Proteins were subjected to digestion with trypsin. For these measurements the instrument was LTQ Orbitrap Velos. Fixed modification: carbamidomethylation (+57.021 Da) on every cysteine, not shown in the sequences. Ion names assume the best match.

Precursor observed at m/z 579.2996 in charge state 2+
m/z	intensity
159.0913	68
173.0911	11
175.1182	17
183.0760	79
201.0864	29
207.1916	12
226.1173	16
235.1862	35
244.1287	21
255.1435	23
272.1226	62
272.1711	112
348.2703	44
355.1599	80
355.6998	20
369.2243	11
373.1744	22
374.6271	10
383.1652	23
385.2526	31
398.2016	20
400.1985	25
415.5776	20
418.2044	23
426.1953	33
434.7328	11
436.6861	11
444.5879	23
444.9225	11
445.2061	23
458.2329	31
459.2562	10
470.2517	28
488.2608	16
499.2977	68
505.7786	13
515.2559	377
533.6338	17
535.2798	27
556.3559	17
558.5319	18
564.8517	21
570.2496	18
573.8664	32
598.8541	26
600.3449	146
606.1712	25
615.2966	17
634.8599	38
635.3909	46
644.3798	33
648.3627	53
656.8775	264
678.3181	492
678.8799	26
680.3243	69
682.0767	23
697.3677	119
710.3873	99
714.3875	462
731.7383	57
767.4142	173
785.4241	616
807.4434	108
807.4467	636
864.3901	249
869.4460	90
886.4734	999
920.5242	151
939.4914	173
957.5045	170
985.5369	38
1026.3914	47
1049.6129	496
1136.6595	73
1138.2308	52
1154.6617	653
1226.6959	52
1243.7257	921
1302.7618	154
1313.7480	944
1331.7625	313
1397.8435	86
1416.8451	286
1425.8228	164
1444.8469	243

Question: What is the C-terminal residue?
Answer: Arginine, symbol R.

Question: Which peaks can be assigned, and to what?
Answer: 175.1182 y1 +R; 272.1711 y2 +P; 385.2526 y3 +L; 499.2977 y4 +N; 600.3449 y5 +T; 714.3875 y6 +N; 785.4241 y7 +A; 886.4734 y8 +T; 957.5045 y9 +A; 201.0864 b2 +[Acetyl]-SA; 272.1226 b3 +A; 373.1744 b4 +T; 255.1435 y2-NH3; 697.3677 y6-NH3; 767.4142 y7-H2O; 869.4460 y8-NH3; 434.7328 y8-H2O++; 939.4914 y9-H2O; 470.2517 y9-H2O++; 183.0760 b2-H2O; 355.1599 b4-H2O; 426.1953 b5-H2O; 173.0911 a2; 244.1287 a3

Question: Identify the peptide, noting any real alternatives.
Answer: [Acetyl]-SAATANTNLPR
How sure: 99%